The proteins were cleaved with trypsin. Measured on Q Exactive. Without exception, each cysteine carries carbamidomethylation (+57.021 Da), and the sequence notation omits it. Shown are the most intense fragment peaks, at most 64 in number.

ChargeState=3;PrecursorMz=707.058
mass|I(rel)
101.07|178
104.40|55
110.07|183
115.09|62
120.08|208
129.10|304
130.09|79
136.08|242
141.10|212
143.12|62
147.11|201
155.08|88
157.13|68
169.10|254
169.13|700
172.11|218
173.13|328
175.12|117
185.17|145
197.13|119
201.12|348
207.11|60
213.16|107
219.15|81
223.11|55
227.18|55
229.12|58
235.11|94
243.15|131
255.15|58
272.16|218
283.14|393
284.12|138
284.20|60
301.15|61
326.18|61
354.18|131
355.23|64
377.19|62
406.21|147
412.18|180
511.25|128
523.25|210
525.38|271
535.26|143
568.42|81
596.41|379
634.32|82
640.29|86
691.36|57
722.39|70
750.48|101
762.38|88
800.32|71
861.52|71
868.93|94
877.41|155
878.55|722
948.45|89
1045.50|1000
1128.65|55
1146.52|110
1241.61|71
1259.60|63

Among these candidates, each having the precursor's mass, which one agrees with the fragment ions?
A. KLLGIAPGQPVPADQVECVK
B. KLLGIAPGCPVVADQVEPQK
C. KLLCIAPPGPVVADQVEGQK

Option A, KLLGIAPGQPVPADQVECVK.

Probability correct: 99%
Fragment ions: Q immonium = 101.07, y1-H2O = 129.10, y1-NH3 = 130.09, internal AP-CO = 141.10, y1 = 147.11, internal PG = 155.08, internal AP = 169.10, b3-H2O++ = 169.13, internal PV = 197.13, internal VE-CO = 201.12, internal LL = 227.18, internal VE = 229.12, internal PGQ = 283.14, internal LLG = 284.20, internal APGQ = 354.18, internal LGIA = 355.23, y3 = 406.21, internal PADQ = 412.18, internal PADQV = 511.25, y9++ = 523.25, b5 = 525.38, y4 = 535.26, a6 = 568.42, b6 = 596.41, y5 = 634.32, internal PADQVE = 640.29, b8 = 750.48, y6 = 762.38, b9-NH3 = 861.52, y7 = 877.41, b9 = 878.55, y8 = 948.45, y9 = 1045.50, y11 = 1241.61